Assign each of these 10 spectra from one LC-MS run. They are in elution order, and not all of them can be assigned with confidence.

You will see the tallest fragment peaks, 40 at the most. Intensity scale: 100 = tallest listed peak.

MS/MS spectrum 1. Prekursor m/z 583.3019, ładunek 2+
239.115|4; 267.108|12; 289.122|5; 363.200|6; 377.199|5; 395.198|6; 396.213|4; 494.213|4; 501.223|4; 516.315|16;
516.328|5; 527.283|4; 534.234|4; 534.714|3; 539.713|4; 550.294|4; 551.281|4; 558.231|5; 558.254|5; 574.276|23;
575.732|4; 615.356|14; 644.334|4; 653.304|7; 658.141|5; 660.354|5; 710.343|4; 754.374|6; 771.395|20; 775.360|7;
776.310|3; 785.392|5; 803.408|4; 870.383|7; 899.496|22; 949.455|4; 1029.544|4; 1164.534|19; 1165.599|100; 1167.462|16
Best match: HEKPVPDSTR
ID confidence: about even
Explained peaks:
239.115|4 <a2>; 267.108|12 <b2>; 289.122|5 <none>; 363.200|6 <y3>; 377.199|5 <b3-H2O>; 395.198|6 <b3>; 396.213|4 <none>; 494.213|4 <none>; 501.223|4 <none>; 516.315|16 <none>;
516.328|5 <none>; 527.283|4 <none>; 534.234|4 <none>; 534.714|3 <none>; 539.713|4 <none>; 550.294|4 <none>; 551.281|4 <none>; 558.231|5 <none>; 558.254|5 <y5-NH3>; 574.276|23 <none>;
575.732|4 <none>; 615.356|14 <none>; 644.334|4 <none>; 653.304|7 <none>; 658.141|5 <none>; 660.354|5 <none>; 710.343|4 <none>; 754.374|6 <y7-NH3>; 771.395|20 <y7>; 775.360|7 <none>;
776.310|3 <none>; 785.392|5 <b7-H2O>; 803.408|4 <b7>; 870.383|7 <none>; 899.496|22 <y8>; 949.455|4 <none>; 1029.544|4 <none>; 1164.534|19 <none>; 1165.599|100 <parent>; 1167.462|16 <none>

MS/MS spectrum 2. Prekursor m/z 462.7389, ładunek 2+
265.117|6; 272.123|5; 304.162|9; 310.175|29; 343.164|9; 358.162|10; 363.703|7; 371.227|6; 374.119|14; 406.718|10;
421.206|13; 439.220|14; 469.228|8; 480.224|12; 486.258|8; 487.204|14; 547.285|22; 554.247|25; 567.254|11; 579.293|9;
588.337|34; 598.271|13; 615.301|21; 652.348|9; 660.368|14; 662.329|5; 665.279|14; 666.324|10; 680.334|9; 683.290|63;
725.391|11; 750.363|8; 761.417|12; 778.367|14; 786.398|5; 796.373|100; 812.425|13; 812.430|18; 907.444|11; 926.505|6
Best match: KLEDEYK
ID confidence: highly likely
Calculated monoisotopic mass: 923.4600 Da
Explained peaks:
265.117|6 <none>; 272.123|5 <none>; 304.162|9 <none>; 310.175|29 <y2>; 343.164|9 <none>; 358.162|10 <LED internal>; 363.703|7 <none>; 371.227|6 <b3>; 374.119|14 <EDE internal>; 406.718|10 <none>;
421.206|13 <y3-H2O>; 439.220|14 <y3>; 469.228|8 <b4-NH3>; 480.224|12 <none>; 486.258|8 <b4>; 487.204|14 <LEDE internal>; 547.285|22 <none>; 554.247|25 <y4>; 567.254|11 <none>; 579.293|9 <none>;
588.337|34 <none>; 598.271|13 <b5-NH3>; 615.301|21 <b5>; 652.348|9 <none>; 660.368|14 <none>; 662.329|5 <none>; 665.279|14 <y5-H2O>; 666.324|10 <none>; 680.334|9 <none>; 683.290|63 <y5>;
725.391|11 <none>; 750.363|8 <none>; 761.417|12 <none>; 778.367|14 <b6>; 786.398|5 <none>; 796.373|100 <y6>; 812.425|13 <none>; 812.430|18 <none>; 907.444|11 <none>; 926.505|6 <none>
Likely also present: ISHGVDAVK (2+), giving y6 588.337, b7 680.334, y7 725.391, y8 812.430

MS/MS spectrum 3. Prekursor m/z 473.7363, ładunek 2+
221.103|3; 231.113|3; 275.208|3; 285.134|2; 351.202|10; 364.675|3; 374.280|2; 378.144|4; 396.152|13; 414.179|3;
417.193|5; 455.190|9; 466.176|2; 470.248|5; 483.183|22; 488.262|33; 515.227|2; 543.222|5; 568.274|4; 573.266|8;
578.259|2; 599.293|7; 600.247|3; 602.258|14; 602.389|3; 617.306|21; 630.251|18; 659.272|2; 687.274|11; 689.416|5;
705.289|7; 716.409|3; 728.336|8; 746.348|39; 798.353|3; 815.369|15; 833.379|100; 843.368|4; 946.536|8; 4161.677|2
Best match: LSEEHFGK
ID confidence: highly likely
Calculated monoisotopic mass: 945.4556 Da
Explained peaks:
221.103|3 <none>; 231.113|3 <none>; 275.208|3 <none>; 285.134|2 <HF internal>; 351.202|10 <y3>; 364.675|3 <y6-H2O(2+)>; 374.280|2 <none>; 378.144|4 <EEH-H2O internal>; 396.152|13 <EEH internal>; 414.179|3 <EHF internal>;
417.193|5 <y7(2+)>; 455.190|9 <none>; 466.176|2 <none>; 470.248|5 <y4-H2O>; 483.183|22 <SEEH internal>; 488.262|33 <y4>; 515.227|2 <none>; 543.222|5 <EEHF internal>; 568.274|4 <none>; 573.266|8 <none>;
578.259|2 <b5-H2O>; 599.293|7 <y5-H2O>; 600.247|3 <none>; 602.258|14 <none>; 602.389|3 <none>; 617.306|21 <y5>; 630.251|18 <none>; 659.272|2 <none>; 687.274|11 <none>; 689.416|5 <none>;
705.289|7 <none>; 716.409|3 <none>; 728.336|8 <y6-H2O>; 746.348|39 <y6>; 798.353|3 <none>; 815.369|15 <y7-H2O>; 833.379|100 <y7>; 843.368|4 <none>; 946.536|8 <none>; 4161.677|2 <none>

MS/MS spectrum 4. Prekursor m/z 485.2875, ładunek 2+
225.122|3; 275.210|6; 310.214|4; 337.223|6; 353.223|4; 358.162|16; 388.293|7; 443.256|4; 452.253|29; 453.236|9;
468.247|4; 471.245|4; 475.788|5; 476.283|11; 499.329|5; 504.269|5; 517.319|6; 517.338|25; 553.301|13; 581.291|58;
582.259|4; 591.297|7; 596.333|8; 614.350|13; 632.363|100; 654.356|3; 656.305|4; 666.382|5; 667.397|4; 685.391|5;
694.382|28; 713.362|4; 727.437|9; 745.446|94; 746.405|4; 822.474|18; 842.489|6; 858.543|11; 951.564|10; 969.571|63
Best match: (pyro)-QILDEIKK
ID confidence: almost certain
Calculated monoisotopic mass: 968.5542 Da
Explained peaks:
225.122|3 <b2>; 275.210|6 <y2>; 310.214|4 <a3>; 337.223|6 <none>; 353.223|4 <none>; 358.162|16 <LDE internal>; 388.293|7 <y3>; 443.256|4 <none>; 452.253|29 <none>; 453.236|9 <b4>;
468.247|4 <none>; 471.245|4 <ILDE internal>; 475.788|5 <none>; 476.283|11 <parent-H2O(2+)>; 499.329|5 <y4-H2O>; 504.269|5 <none>; 517.319|6 <none>; 517.338|25 <y4>; 553.301|13 <none>; 581.291|58 <none>;
582.259|4 <none>; 591.297|7 <none>; 596.333|8 <none>; 614.350|13 <y5-H2O>; 632.363|100 <y5>; 654.356|3 <none>; 656.305|4 <none>; 666.382|5 <none>; 667.397|4 <none>; 685.391|5 <none>;
694.382|28 <none>; 713.362|4 <none>; 727.437|9 <y6-H2O>; 745.446|94 <y6>; 746.405|4 <none>; 822.474|18 <none>; 842.489|6 <none>; 858.543|11 <y7>; 951.564|10 <none>; 969.571|63 <parent>

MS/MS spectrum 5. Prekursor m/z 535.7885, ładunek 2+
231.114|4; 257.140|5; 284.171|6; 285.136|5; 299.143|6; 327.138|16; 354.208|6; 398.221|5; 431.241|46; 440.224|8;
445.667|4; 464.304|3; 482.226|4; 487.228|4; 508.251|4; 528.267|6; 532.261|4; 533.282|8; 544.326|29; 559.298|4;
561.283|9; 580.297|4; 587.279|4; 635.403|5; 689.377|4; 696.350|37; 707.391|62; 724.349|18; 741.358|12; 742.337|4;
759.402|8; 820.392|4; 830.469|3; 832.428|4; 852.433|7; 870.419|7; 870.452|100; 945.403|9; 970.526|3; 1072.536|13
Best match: TVYYIFHK
ID confidence: highly likely
Calculated monoisotopic mass: 1069.5597 Da
Explained peaks:
231.114|4 <none>; 257.140|5 <FH-CO internal>; 284.171|6 <y2>; 285.136|5 <FH internal>; 299.143|6 <none>; 327.138|16 <none>; 354.208|6 <none>; 398.221|5 <IFH internal>; 431.241|46 <y3>; 440.224|8 <none>;
445.667|4 <none>; 464.304|3 <none>; 482.226|4 <none>; 487.228|4 <none>; 508.251|4 <none>; 528.267|6 <none>; 532.261|4 <none>; 533.282|8 <none>; 544.326|29 <y4>; 559.298|4 <none>;
561.283|9 <YIFH internal>; 580.297|4 <none>; 587.279|4 <none>; 635.403|5 <none>; 689.377|4 <none>; 696.350|37 <none>; 707.391|62 <y5>; 724.349|18 <none>; 741.358|12 <none>; 742.337|4 <none>;
759.402|8 <none>; 820.392|4 <none>; 830.469|3 <none>; 832.428|4 <none>; 852.433|7 <none>; 870.419|7 <none>; 870.452|100 <y6>; 945.403|9 <none>; 970.526|3 <none>; 1072.536|13 <none>

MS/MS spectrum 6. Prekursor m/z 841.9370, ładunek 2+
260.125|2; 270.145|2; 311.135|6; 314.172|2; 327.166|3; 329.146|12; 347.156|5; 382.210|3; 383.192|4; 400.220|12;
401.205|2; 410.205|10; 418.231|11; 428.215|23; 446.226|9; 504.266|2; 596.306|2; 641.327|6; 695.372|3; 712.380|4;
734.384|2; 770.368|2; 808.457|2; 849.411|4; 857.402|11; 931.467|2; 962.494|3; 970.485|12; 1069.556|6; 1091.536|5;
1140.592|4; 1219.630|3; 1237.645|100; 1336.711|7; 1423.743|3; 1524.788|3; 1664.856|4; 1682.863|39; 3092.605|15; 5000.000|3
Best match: TGTSVPAVISEHDLEK
ID confidence: almost certain
Calculated monoisotopic mass: 1681.8523 Da
Explained peaks:
260.125|2 <b3>; 270.145|2 <none>; 311.135|6 <none>; 314.172|2 <none>; 327.166|3 <none>; 329.146|12 <b4-H2O>; 347.156|5 <b4>; 382.210|3 <none>; 383.192|4 <none>; 400.220|12 <none>;
401.205|2 <none>; 410.205|10 <none>; 418.231|11 <a5>; 428.215|23 <b5-H2O>; 446.226|9 <b5>; 504.266|2 <y4>; 596.306|2 <b7-H2O>; 641.327|6 <y5>; 695.372|3 <b8-H2O>; 712.380|4 <y13(2+)>;
734.384|2 <none>; 770.368|2 <y6>; 808.457|2 <b9-H2O>; 849.411|4 <none>; 857.402|11 <y7>; 931.467|2 <none>; 962.494|3 <none>; 970.485|12 <y8>; 1069.556|6 <y9>; 1091.536|5 <none>;
1140.592|4 <y10>; 1219.630|3 <y11-H2O>; 1237.645|100 <y11>; 1336.711|7 <y12>; 1423.743|3 <y13>; 1524.788|3 <y14>; 1664.856|4 <none>; 1682.863|39 <parent>; 3092.605|15 <none>; 5000.000|3 <none>

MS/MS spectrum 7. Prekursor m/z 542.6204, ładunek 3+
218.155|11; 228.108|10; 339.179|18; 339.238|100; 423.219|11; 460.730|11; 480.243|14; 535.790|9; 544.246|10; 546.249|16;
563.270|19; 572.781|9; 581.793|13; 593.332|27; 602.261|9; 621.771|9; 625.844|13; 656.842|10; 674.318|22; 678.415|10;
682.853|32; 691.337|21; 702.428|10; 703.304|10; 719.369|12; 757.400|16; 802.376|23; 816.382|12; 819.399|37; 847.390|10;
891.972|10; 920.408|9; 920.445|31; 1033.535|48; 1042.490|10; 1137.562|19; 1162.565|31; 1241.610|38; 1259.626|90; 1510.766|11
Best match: MNFKRENIEFLGK
ID confidence: about even
Explained peaks:
218.155|11 <none>; 228.108|10 <none>; 339.179|18 <b5(2+)>; 339.238|100 <none>; 423.219|11 <none>; 460.730|11 <b7(2+)>; 480.243|14 <none>; 535.790|9 <none>; 544.246|10 <none>; 546.249|16 <none>;
563.270|19 <none>; 572.781|9 <b9-H2O(2+)>; 581.793|13 <b9(2+)>; 593.332|27 <y5>; 602.261|9 <none>; 621.771|9 <none>; 625.844|13 <none>; 656.842|10 <none>; 674.318|22 <none>; 678.415|10 <none>;
682.853|32 <none>; 691.337|21 <none>; 702.428|10 <none>; 703.304|10 <none>; 719.369|12 <none>; 757.400|16 <none>; 802.376|23 <none>; 816.382|12 <none>; 819.399|37 <none>; 847.390|10 <none>;
891.972|10 <none>; 920.408|9 <none>; 920.445|31 <b7>; 1033.535|48 <b8>; 1042.490|10 <none>; 1137.562|19 <none>; 1162.565|31 <b9>; 1241.610|38 <none>; 1259.626|90 <none>; 1510.766|11 <none>

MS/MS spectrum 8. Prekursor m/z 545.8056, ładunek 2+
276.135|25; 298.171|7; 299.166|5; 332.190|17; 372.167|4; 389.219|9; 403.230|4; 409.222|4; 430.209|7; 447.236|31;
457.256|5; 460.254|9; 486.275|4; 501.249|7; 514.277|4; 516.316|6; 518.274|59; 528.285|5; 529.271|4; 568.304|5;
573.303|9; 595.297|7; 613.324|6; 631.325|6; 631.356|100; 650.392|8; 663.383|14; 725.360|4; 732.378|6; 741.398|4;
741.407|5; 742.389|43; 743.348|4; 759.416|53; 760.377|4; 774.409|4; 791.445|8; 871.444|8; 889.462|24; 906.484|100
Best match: AIFQIANWK
ID confidence: highly likely
Calculated monoisotopic mass: 1089.5971 Da; Protein: Superoxide dismutase (EDS130_LOCUS14381, A0A814G004)
Explained peaks:
276.135|25 <FQ internal>; 298.171|7 <none>; 299.166|5 <none>; 332.190|17 <none>; 372.167|4 <ANW internal>; 389.219|9 <IFQ internal>; 403.230|4 <none>; 409.222|4 <none>; 430.209|7 <y3-NH3>; 447.236|31 <y3>;
457.256|5 <none>; 460.254|9 <b4>; 486.275|4 <none>; 501.249|7 <y4-NH3>; 514.277|4 <none>; 516.316|6 <none>; 518.274|59 <y4>; 528.285|5 <none>; 529.271|4 <none>; 568.304|5 <none>;
573.303|9 <none>; 595.297|7 <none>; 613.324|6 <none>; 631.325|6 <none>; 631.356|100 <y5>; 650.392|8 <none>; 663.383|14 <none>; 725.360|4 <none>; 732.378|6 <none>; 741.398|4 <b7-NH3>;
741.407|5 <none>; 742.389|43 <y6-NH3>; 743.348|4 <none>; 759.416|53 <y6>; 760.377|4 <none>; 774.409|4 <none>; 791.445|8 <none>; 871.444|8 <none>; 889.462|24 <y7-NH3>; 906.484|100 <y7>

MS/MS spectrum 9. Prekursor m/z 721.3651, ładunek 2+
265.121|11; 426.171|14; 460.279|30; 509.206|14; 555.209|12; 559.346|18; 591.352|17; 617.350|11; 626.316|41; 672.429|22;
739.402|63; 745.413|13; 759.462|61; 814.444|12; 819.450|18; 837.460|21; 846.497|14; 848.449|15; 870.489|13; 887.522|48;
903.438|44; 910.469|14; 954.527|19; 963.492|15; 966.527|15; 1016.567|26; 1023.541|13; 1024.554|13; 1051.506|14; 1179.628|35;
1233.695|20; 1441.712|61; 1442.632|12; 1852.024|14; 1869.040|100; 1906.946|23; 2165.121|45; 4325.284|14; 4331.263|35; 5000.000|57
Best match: FEYDQSLVEALK
ID confidence: highly likely
Calculated monoisotopic mass: 1440.7137 Da
Explained peaks:
265.121|11 <none>; 426.171|14 <none>; 460.279|30 <y4>; 509.206|14 <none>; 555.209|12 <b4>; 559.346|18 <y5>; 591.352|17 <none>; 617.350|11 <none>; 626.316|41 <none>; 672.429|22 <y6>;
739.402|63 <none>; 745.413|13 <none>; 759.462|61 <y7>; 814.444|12 <none>; 819.450|18 <none>; 837.460|21 <none>; 846.497|14 <none>; 848.449|15 <none>; 870.489|13 <y8-NH3>; 887.522|48 <y8>;
903.438|44 <none>; 910.469|14 <none>; 954.527|19 <none>; 963.492|15 <none>; 966.527|15 <none>; 1016.567|26 <none>; 1023.541|13 <none>; 1024.554|13 <none>; 1051.506|14 <none>; 1179.628|35 <none>;
1233.695|20 <none>; 1441.712|61 <none>; 1442.632|12 <none>; 1852.024|14 <none>; 1869.040|100 <none>; 1906.946|23 <none>; 2165.121|45 <none>; 4325.284|14 <none>; 4331.263|35 <none>; 5000.000|57 <none>

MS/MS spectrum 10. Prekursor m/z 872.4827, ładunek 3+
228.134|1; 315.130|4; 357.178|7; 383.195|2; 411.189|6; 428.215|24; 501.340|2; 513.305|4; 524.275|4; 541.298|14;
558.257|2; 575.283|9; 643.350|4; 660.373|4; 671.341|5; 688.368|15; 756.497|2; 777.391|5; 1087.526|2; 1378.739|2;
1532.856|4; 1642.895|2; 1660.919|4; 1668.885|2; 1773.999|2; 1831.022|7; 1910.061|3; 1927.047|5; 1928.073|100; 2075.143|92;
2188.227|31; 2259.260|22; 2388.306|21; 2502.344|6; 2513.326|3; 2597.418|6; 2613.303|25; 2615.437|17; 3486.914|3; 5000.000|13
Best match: VQEALVTKYGLALPSNPQIFDRR
ID confidence: about even
Explained peaks:
228.134|1 <b2>; 315.130|4 <none>; 357.178|7 <b3>; 383.195|2 <none>; 411.189|6 <b4-NH3>; 428.215|24 <b4>; 501.340|2 <none>; 513.305|4 <a5>; 524.275|4 <b5-NH3>; 541.298|14 <b5>;
558.257|2 <none>; 575.283|9 <none>; 643.350|4 <none>; 660.373|4 <none>; 671.341|5 <none>; 688.368|15 <none>; 756.497|2 <none>; 777.391|5 <none>; 1087.526|2 <none>; 1378.739|2 <none>;
1532.856|4 <none>; 1642.895|2 <none>; 1660.919|4 <none>; 1668.885|2 <none>; 1773.999|2 <none>; 1831.022|7 <none>; 1910.061|3 <none>; 1927.047|5 <none>; 1928.073|100 <none>; 2075.143|92 <y18>;
2188.227|31 <y19>; 2259.260|22 <y20>; 2388.306|21 <y21>; 2502.344|6 <none>; 2513.326|3 <none>; 2597.418|6 <none>; 2613.303|25 <none>; 2615.437|17 <parent>; 3486.914|3 <none>; 5000.000|13 <none>

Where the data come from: Sample species: Adineta vaga. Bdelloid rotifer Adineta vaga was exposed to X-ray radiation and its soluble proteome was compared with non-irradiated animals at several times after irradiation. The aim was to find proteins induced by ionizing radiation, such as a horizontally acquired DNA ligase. Digestion enzyme: trypsin. Instrument of acquisition: timsTOF Pro.